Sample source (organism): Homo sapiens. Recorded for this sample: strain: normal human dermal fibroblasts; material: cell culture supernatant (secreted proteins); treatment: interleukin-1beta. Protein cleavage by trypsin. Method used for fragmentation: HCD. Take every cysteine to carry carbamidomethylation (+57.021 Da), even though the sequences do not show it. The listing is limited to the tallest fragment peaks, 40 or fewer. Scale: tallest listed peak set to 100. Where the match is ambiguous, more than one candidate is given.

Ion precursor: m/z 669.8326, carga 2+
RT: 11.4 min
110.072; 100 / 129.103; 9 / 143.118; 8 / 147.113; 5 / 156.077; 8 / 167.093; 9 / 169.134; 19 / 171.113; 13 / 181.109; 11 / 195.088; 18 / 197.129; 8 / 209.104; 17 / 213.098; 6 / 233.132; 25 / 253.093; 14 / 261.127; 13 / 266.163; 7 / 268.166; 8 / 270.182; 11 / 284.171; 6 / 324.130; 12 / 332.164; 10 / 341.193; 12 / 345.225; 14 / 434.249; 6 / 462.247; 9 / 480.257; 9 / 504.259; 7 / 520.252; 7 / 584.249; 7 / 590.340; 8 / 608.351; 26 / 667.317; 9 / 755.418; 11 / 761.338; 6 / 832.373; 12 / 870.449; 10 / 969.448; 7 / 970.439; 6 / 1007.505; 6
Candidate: M(+15.99)IAHDFPGIGHK [99%]
Mods: oxidation on M1
Calculated mass: 1337.6550 Da
Precursor error: -3.3 ppm
Bonds covered: 8 of 11
Protein: Interstitial collagenase (MMP1, P03956)
Position in protein: 414-425
Organism: Homo sapiens
Residues whose order the peaks leave open: M1-I2, P7-I9
Fragment ions:
110.072	H immonium
129.103	y1-18
143.118	int. GI-28
147.113	y1
167.093	int. GH-28
171.113	int. GI
181.109	int. AH-28
195.088	int. GH
197.129	b2-64
209.104	int. AH
233.132	a2
253.093	int. HD
261.127	b2
266.163	y2-18
268.166	b3-64
284.171	y2
324.130	int. AHD
332.164	b3
341.193	y3
462.247	int. PGIGH
504.259	y9^2+
520.252	b5-64
584.249	b5
608.351	y6
667.317	b6-64
755.418	y7
870.449	y8
1007.505	y9